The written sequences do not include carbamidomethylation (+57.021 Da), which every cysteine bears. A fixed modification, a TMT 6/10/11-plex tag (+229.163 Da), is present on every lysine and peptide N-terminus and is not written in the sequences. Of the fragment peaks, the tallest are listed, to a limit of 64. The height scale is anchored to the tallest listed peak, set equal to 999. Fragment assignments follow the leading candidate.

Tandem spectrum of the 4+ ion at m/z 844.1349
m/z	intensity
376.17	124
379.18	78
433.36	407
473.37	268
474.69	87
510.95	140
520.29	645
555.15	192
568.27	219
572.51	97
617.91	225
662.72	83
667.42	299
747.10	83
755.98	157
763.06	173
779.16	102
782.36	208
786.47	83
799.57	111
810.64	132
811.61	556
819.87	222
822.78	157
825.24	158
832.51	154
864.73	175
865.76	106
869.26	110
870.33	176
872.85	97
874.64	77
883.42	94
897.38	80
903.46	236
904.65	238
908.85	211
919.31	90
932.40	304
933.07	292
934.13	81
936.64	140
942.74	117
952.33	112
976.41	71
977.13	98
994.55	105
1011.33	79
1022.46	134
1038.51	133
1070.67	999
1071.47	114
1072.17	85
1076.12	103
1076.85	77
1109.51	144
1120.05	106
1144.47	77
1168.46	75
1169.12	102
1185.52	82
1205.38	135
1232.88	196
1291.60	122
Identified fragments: 1070.67 (b17++), 520.29 (y3), 433.36 (y2), 667.42 (y4), 933.07 (b15-H2O++), 617.91 (y9++), 819.87 (p-H3PO4++++), 782.36 (y5), 1232.88 (b20++), 1109.51 (b9), 1038.51 (y7), 376.17 (y1), 1291.60 (b11-H3PO4), 1076.85 (y16++)
Best hit: TEGDS[Phospho]PAAALS[Phospho]PQMHQEPVQQDFSGK
Chance of being right: 0.90
Runners-up: T[Phospho]EGDSPAAALS[Phospho]PQMHQEPVQQDFSGK - 0.10
The site of the modification is ambiguous.
Modified residues: phosphorylation on S5 and phosphorylation on S11; Calculated monoisotopic mass: 3372.5140 Da; Mass error: -1.1 ppm; Matched intensity: 37%; Source protein: Ankyrin-2 (Ank2, Q8C8R3); Location: 3682-3707; Protein's organism: Mus musculus; Observed mass: 3372.510 Da; Order taken from the database: T1-A9, S11-E17, P18-V19

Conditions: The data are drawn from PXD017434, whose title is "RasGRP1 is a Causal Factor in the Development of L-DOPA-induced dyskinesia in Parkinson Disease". Biological source: Mus musculus. The peptides come from proteins digested with trypsin. Recorded with CID fragmentation (instrument: Orbitrap Fusion). MS2 resolution: low (0.5 m/z tolerance).